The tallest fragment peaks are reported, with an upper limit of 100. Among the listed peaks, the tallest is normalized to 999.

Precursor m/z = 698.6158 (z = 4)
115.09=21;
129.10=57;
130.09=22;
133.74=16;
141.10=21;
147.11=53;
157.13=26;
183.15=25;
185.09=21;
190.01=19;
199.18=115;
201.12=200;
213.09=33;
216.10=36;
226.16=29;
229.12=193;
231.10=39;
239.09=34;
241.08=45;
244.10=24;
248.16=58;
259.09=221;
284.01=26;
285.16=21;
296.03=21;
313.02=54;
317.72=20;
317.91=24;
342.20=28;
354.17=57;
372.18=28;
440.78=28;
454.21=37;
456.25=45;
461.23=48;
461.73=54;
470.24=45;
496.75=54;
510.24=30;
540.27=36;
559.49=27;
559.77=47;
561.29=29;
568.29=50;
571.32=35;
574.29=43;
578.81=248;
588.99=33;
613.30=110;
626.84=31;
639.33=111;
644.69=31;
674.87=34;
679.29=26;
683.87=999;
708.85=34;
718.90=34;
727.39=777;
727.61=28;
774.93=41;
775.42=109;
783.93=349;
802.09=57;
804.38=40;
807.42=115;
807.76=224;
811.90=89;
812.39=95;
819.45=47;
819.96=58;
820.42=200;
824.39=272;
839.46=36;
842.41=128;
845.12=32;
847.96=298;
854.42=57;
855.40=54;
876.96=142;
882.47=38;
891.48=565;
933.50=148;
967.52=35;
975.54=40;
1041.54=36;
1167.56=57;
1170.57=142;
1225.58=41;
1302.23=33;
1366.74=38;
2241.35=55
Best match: [Acetyl]-SPITRMNPASGALSPLPRPNGTANTTK
Posterior probability: 90%
Mass error: -3.8 ppm; Bond coverage: 11 of 26; From protein: AMMECR1-like protein (AMMECR1L, Q6DCA0); Order not shown by the fragments: S1-N7, P15-L16, P17-T25
Assignments: 129.10 (y_1-18) | 130.09 (y_1-17) | 147.11 (y_1) | 185.09 (internal SP) | 201.12 (internal LS) | 216.10 (internal NT) | 248.16 (y_2) | 456.25 (y_13^3+) | 461.23 (b_8-18^2+) | 461.73 (b_8-17^2+) | 470.24 (b_8^2+) | 496.75 (b_9-18^2+) | 540.27 (b_10-18^2+) | 578.81 (y_11^2+) | 613.30 (b_12^2+) | 626.84 (y_12-17^2+) | 674.87 (y_13-18^2+) | 683.87 (y_13^2+) | 727.39 (y_14^2+) | 774.93 (y_15-18^2+) | 775.42 (y_15-17^2+) | 783.93 (y_15^2+) | 819.45 (y_16^2+) | 819.96 (y_16^2+ M+1) | 824.39 (b_7-18) | 839.46 (y_17-17^2+) | 842.41 (b_7) | 847.96 (y_17^2+) | 882.47 (y_18-18^2+) | 891.48 (y_18^2+) | 1041.54 (y_10-18) | 1225.58 (b_12) | 1366.74 (y_13)

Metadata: The sample under study is from Homo sapiens. Ion dissociation was performed by HCD.